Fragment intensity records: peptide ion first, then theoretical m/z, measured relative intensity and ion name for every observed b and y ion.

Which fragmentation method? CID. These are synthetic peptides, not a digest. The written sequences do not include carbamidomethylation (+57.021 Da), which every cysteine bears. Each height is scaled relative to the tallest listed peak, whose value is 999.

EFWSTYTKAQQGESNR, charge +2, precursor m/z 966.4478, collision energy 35
376.1939	141	y3
445.2097	115	y8 2+
463.1976	51	b3
505.2365	38	y4
509.2572	13	y9 2+
550.2296	38	b4
559.7811	26	y10 2+
562.2579	218	y5
641.3127	51	y11 2+
651.2773	13	b5
685.8224	26	b11 2+
690.3165	243	y6
691.8366	128	y12 2+
714.3331	13	b12 2+
735.3526	230	y13 2+
778.8544	38	b13 2+
814.3406	38	b6
818.3751	333	y7
822.3704	13	b14 2+
828.3923	461	y14 2+
879.3919	64	b15 2+
889.4122	999	y8
901.9265	371	y15 2+
915.3883	51	b7
1017.5072	410	y9
1043.4833	38	b8
1114.5204	128	b9
1118.5549	589	y10
1242.5790	115	b10
1281.6182	359	y11
1370.6376	64	b11
1382.6659	154	y12
1469.6979	154	y13
1556.7015	64	b13
1655.7772	13	y14
1757.7766	26	b15

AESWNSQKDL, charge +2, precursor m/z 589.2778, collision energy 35
201.0870	210	b2
247.1288	170	y2
288.1190	60	b3
375.2238	260	y3
445.7220	50	y7 2+
466.2170	40	b8 2+
474.1983	50	b4
489.2380	150	y8 2+
503.2824	80	y4
523.7305	999	b9 2+
553.7593	80	y9 2+
675.2733	10	b6
704.3574	240	y6
803.3318	110	b7
890.4366	90	y7
931.4268	210	b8
977.4687	420	y8
1046.4537	140	b9

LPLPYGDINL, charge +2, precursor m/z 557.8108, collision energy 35
211.1441	108	b2
246.1448	307	y2
324.2282	231	b3
359.2289	92	y3
421.2809	138	b4
474.2558	31	y4
531.2773	123	y5
584.3442	215	b5
641.3657	31	b6
756.3926	338	b7
791.3934	292	y7
869.4767	999	b8
983.5197	769	b9

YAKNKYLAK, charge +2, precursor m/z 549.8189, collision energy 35
218.1499	130	y2
235.1077	100	b2
331.2340	90	y3
363.2027	60	b3
368.7213	20	y6 2+
384.7056	10	b6 2+
432.7687	999	y7 2+
441.2476	90	b7 2+
468.2873	549	y8 2+
476.7662	110	b8 2+
477.2456	200	b4
494.2973	270	y4
605.3406	120	b5
622.3923	200	y5
736.4352	749	y6
768.4039	60	b6
864.5302	380	y7
881.4880	250	b7
935.5673	140	y8
952.5251	519	b8

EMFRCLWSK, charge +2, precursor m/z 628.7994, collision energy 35
234.1448	350	y2
419.1909	50	b6 2+
420.2242	350	y3
425.2236	50	y6 2+
498.7578	225	y7 2+
512.2306	75	b7 2+
533.3082	100	y4
555.7466	250	b8 2+
564.2599	749	b4
693.3389	125	y5
724.2905	100	b5
837.3746	450	b6
849.4399	75	y6
996.5084	175	y7
1023.4539	999	b7
1110.4860	549	b8
1127.5488	50	y8

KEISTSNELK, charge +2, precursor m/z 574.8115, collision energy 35
258.1448	90	b2
260.1969	370	y2
371.2289	210	b3
389.2395	20	y3
445.2167	20	b8 2+
446.2427	10	y8 2+
458.2609	50	b4
501.7588	10	b9 2+
503.2824	40	y4
510.7640	10	y9 2+
559.3086	50	b5
590.3144	130	y5
646.3406	30	b6
691.3621	170	y6
760.3835	60	b7
778.3941	709	y7
889.4261	599	b8
891.4782	989	y8
1002.5102	340	b9
1020.5208	999	y9

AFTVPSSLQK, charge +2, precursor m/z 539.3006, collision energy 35
219.1128	55	b2
320.1605	97	b3
330.1898	42	y6 2+
419.2289	222	b4
430.2478	28	y8 2+
659.3723	999	y6
758.4407	97	y7
859.4883	250	y8
931.4883	28	b9